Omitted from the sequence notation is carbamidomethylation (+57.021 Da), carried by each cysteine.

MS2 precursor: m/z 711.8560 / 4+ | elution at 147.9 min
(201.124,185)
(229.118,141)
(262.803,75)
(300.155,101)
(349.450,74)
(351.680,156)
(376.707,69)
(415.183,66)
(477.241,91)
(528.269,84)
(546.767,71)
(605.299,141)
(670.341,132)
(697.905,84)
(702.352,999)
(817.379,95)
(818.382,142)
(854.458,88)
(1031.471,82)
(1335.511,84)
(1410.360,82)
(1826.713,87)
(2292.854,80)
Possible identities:
  EVIDAIAAAISGTAGCSLLDVDPGASTNR - good
PTMs: only the fixed ones
Elemental formula: C118H198N34O45S
Share of listed intensity explained: 67%
Backbone bonds with an ion: 8 of 28
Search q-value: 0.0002
Ion assignments:
201.124	a2
229.118	b2
300.155	internal IDA
351.680	y7^2
477.241	y4
528.269	b5
605.299	y6
702.352	y7
817.379	y8
854.458	b9
1031.471	y10

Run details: Taxonomy: Sparus aurata. Liver proteins extracted in urea/thiourea/CHAPS, cleaned up, SP3 digestion with Trypsin/LysC; 500 ng peptides on nanoLC (50 cm C18 EASY-Spray) coupled to Q Exactive, positive-mode DDA top-10 HCD, label-free. Conditions of this sample: material: liver; trial: net handling; time: 45 days. The digesting enzyme was trypsin. Instrument: Q Exactive.